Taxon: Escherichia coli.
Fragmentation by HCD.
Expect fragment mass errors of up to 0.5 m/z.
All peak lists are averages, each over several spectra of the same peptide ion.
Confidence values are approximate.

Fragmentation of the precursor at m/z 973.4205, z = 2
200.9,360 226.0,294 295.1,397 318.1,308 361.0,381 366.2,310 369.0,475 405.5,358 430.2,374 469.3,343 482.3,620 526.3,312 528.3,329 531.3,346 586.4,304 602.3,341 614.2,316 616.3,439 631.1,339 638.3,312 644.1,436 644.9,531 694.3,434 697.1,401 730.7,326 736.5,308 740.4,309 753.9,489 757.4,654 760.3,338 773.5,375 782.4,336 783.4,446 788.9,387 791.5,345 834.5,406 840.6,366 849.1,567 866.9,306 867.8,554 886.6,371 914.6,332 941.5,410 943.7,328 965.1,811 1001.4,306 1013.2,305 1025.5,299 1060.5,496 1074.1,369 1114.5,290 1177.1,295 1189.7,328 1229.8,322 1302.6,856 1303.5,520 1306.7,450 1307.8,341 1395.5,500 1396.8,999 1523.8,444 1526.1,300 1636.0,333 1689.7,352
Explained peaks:
782.4: y6
1060.5: y8
1189.7: y9
1302.6: y10
834.5: y13²⁺
531.3: b4
644.1: b5
757.4: b6
886.6: b7
1001.4: b8
1523.8: b12
740.4: b6-NH3
366.2: a3
1303.5: y10 isotope
Hits: {"YDN(+0.98)HLLEDYTEEEFK": "very strong"}
Mods: deamidation on N3
Explained intensity: 24%
From protein: Ribonucleoside-diphosphate reductase 1 subunit alpha (nrdA, P00452)
Protein's organism: Escherichia coli